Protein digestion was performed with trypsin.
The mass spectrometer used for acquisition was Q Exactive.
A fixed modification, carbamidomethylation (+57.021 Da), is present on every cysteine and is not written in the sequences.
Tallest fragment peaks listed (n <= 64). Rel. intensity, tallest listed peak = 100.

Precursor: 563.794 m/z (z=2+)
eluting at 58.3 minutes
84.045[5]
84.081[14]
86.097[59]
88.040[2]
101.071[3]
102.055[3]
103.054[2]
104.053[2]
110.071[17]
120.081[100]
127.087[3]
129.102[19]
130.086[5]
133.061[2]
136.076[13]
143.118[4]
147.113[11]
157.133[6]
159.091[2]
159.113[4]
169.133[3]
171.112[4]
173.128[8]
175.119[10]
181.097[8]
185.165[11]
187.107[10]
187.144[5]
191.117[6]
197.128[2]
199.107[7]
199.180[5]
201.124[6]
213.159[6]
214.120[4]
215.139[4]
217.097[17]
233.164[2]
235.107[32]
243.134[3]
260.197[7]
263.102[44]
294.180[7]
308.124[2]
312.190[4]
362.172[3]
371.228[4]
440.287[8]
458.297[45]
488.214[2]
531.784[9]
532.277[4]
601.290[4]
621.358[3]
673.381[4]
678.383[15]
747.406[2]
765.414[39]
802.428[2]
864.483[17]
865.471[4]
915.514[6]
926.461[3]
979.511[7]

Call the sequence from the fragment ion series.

The 2+ precursor at m/z 563.794 corresponds to a neutral mass of 1125.573 Da.

The y ladder begins at 19.018 (water plus a proton) and is read from the C-terminus:
y1 147.113: +128.095 = K
y2 260.197: +113.084 = L/I
y4 458.297: +198.100 = a gap that could be P + T
y5 621.358: +163.061 = Y
y6 678.383: +57.025 = G
y7 765.414: +87.031 = S
y8 864.483: +99.069 = V
y9 979.511: +115.028 = D
Difference between MH+ and the last y ion: 147.07 = F

In the b series, reading runs from the N-terminus and begins at a proton (1.007):
b2 263.102: +262.095 = a gap that could be D + F, or M + M
b3 362.172: +99.070 = V

The steps fix FDVSGY[198.100]LK, where a mass stands for residues that they leave open. Read L as L or I.

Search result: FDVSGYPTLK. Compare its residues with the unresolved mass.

The gap of 198.100 is PT, calculated 198.100.
Calculated mass 1125.571 Da; observed 1125.573 Da.

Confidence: secure, 99%
Peaks accounted for: {"147.113": "y1", "260.197": "y2", "458.297": "y4", "621.358": "y5", "678.383": "y6", "765.414": "y7", "864.483": "y8", "979.511": "y9", "263.102": "b2", "362.172": "b3", "129.102": "y1-H2O", "130.086": "y1-NH3", "440.287": "y4-H2O", "747.406": "y7-H2O", "488.214": "b5-H2O", "235.107": "a2", "159.113": "int. VS-CO", "171.112": "int. PT-CO", "181.097": "int. PT-H2O", "187.107": "int. VS", "187.144": "int. TL-CO", "197.128": "int. TL-H2O", "199.107": "int. PT", "215.139": "int. TL", "294.180": "int. PTL-H2O", "308.124": "int. SGY", "312.190": "int. PTL", "84.081": "imm K-NH3", "86.097": "imm L/I", "88.040": "imm D", "120.081": "imm F", "136.076": "imm Y"}